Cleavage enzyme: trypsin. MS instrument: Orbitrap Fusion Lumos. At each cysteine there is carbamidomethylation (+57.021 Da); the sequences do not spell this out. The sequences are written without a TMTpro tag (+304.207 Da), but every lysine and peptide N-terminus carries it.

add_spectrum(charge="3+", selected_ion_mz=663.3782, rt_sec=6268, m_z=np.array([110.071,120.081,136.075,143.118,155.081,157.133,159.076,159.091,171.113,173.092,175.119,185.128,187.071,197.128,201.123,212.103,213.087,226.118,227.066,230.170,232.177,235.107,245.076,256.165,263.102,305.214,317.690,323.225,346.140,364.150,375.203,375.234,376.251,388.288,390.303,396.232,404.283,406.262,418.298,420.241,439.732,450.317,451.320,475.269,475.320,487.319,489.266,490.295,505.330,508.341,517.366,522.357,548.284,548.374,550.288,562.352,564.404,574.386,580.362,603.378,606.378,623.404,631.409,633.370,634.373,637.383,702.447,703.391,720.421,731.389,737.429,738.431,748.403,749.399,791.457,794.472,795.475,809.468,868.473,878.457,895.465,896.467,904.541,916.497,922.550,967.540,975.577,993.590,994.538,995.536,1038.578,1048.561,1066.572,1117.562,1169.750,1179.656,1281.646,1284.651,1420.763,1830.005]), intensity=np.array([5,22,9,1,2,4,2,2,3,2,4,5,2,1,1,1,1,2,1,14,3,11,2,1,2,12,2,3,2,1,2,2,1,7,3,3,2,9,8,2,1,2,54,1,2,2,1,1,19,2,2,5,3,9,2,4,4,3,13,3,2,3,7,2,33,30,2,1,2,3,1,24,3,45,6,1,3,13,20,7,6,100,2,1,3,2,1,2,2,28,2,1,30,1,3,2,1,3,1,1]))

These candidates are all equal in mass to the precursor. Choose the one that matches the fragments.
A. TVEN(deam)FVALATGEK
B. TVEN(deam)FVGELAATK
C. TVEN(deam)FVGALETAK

The answer is A. A count of matched b and y ions gives 15 for A, 9 for B and 10 for C.

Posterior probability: 0.99
What each peak is: immonium F (120.081); internal VA-CO (143.118); internal AT-H2O (155.081); internal AL-CO (157.133); internal TG (159.076); internal VA (171.113); internal AT (173.092); internal AL (185.128); internal GE (187.071); internal EN(deam)-H2O (227.066); internal N(deam)F-CO (235.107); internal EN(deam) (245.076); internal ALA (256.165); internal N(deam)F (263.102); intact tag (305.214); y_5-H2O++ (396.232); b_1 (406.262); y_1 (451.320); b_2-H2O (487.319); b_2 (505.330); y_2-H2O (562.352); y_2 (580.362); a_3 (606.378); b_3 (634.373); y_3 (637.383); y_4-H2O (720.421); b_4-H2O (731.389); y_4 (738.431); b_4 (749.399); y_5-H2O (791.457); y_5 (809.468); a_5 (868.473); b_5-H2O (878.457); b_5 (896.467); y_6-H2O (904.541); y_6 (922.550); a_6 (967.540); y_7-H2O (975.577); y_7 (993.590); b_6 (995.536); a_7 (1038.578); b_7-H2O (1048.561); b_7 (1066.572); b_8 (1179.656)